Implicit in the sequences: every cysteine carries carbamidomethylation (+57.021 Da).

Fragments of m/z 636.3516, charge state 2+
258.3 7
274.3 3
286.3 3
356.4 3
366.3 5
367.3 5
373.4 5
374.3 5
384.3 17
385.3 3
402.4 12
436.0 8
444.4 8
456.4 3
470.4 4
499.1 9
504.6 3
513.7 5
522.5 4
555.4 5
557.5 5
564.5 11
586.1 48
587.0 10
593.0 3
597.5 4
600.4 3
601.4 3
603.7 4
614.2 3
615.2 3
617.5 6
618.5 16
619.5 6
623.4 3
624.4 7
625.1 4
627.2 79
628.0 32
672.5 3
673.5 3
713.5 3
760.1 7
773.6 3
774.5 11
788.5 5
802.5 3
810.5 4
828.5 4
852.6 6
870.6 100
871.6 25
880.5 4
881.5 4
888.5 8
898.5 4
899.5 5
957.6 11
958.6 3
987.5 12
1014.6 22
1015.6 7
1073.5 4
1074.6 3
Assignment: SGLGSPTDIAVVR
Est. probability: 0.99
PTMs: none
Molecular formula: C54H94N16O19
Monoisotopic mass: 1270.6881 Da
Mass error: +0.4 ppm
Intensity explained: 57%
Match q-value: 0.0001
Organism: Magallana gigas
Measured neutral mass: 1270.689 Da
Order not fixed by the main ion series: S1-G2, V12-R13
Interpreted peaks:
258.3 7 b3
274.3 3 y2
286.3 3 ?
356.4 3 y3-NH3
366.3 5 ?
367.3 5 ?
373.4 5 y3
374.3 5 ?
384.3 17 b5-H2O
385.3 3 b5-H2O isotope
402.4 12 b5
436.0 8 ?
444.4 8 y4
456.4 3 ?
470.4 4 ?
499.1 9 y10-H2O^2+ or b6
504.6 3 ?
513.7 5 ?
522.5 4 ?
555.4 5 ?
557.5 5 y5
564.5 11 y11^2+
586.1 48 ?
587.0 10 ?
593.0 3 ?
597.5 4 ?
600.4 3 b7
601.4 3 ?
603.7 4 ?
614.2 3 ?
615.2 3 ?
617.5 6 ?
618.5 16 ?
619.5 6 ?
623.4 3 ?
624.4 7 ?
625.1 4 ?
627.2 79 precursor-H2O^2+
628.0 32 ?
672.5 3 y6
673.5 3 ?
713.5 3 ?
760.1 7 ?
773.6 3 y7
774.5 11 ?
788.5 5 ?
802.5 3 ?
810.5 4 b9-H2O
828.5 4 b9
852.6 6 y8-H2O
870.6 100 y8
871.6 25 y8 isotope
880.5 4 ?
881.5 4 b10-H2O
888.5 8 ?
898.5 4 ?
899.5 5 b10
957.6 11 y9
958.6 3 y9 isotope
987.5 12 ?
1014.6 22 y10
1015.6 7 y10 isotope
1073.5 4 ?
1074.6 3 ?

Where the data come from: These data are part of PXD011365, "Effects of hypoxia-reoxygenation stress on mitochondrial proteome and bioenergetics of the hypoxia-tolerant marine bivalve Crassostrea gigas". The biological material was derived from Magallana gigas. Sample conditions: material: gill mitochondria; extract: phosphoprotein-enriched mitochondrial proteins. Cleaved with trypsin. Fragment m/z values are accurate only to about 0.5.